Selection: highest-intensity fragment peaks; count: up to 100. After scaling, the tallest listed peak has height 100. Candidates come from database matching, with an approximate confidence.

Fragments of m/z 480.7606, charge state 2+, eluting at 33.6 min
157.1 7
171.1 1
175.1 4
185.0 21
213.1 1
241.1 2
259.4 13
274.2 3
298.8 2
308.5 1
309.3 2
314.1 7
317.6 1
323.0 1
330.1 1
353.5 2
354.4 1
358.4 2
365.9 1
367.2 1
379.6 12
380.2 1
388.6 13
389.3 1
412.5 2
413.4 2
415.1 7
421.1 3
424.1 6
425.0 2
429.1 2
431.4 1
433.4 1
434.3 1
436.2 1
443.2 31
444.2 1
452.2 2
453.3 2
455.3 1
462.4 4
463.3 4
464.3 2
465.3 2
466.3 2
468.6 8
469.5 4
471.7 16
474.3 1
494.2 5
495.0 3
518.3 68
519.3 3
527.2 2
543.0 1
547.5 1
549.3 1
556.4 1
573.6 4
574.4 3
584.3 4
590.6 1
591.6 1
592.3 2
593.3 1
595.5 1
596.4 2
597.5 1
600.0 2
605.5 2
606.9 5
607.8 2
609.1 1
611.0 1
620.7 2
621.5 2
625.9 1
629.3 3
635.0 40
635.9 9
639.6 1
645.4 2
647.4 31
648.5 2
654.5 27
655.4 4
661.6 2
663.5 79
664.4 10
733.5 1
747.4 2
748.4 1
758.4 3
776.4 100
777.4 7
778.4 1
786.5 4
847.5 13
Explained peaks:
- y1+, 175.1
- y2+, 274.2
- y3+, 421.1
- y4+, 518.3
- y5+, 647.4
- y6+, 776.4
- y6++, 388.6
- y7+, 847.5
- b2+, 185.0
- b3+, 314.1
- b4+, 443.2
- b7+, 786.5
- y5-H2O+, 629.3
- y6-H2O++, 379.6
- p-H2O++, 471.7
- b4+ isotope, 444.2
- y4+ isotope, 519.3
- y5+ isotope, 648.5
- y6+ isotope, 777.4
Peptide: LAEEPFVR (prob. 0.99)
Mods: none
Molecular formula: C44H69N11O13
Mass error: -1.0 ppm
Cleavages seen: 7 of 7
Observed mass: 959.507 Da
Order not fixed by the main ion series: none

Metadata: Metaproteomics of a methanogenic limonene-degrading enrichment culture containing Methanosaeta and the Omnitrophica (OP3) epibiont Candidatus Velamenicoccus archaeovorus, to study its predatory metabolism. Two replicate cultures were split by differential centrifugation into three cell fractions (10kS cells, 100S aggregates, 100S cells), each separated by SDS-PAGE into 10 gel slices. The sample: run type: fraction series; organism: Methanosaeta and Candidatus Velamenicoccus archaeovorus (enrichment culture); material: cells; medium: methanogenic medium with limonene as carbon source; extract: 10 000 S pellet (10kS cells); fraction: gel slice 02. For digestion, trypsin was used. The instrument in this experiment was LTQ Orbitrap Velos; ions were fragmented by CID. Fragments were measured at unit resolution, so match them within 0.5 m/z.